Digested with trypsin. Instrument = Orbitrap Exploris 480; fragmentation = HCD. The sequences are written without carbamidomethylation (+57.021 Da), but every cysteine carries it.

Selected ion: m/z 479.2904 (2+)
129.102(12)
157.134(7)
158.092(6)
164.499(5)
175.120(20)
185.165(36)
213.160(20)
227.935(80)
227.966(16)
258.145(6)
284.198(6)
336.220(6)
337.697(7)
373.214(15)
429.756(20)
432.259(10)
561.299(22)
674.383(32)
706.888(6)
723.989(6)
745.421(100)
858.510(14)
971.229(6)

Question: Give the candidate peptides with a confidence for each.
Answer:
1) VLALEKER	very strong

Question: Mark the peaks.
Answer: 175.120: y1, 432.259: y3, 561.299: y4, 674.383: y5, 337.697: y5^2, 745.421: y6, 373.214: y6^2, 858.510: y7, 429.756: y7^2, 213.160: b2, 284.198: b3, 158.092: y1-17, 185.165: a2, 258.145: int EK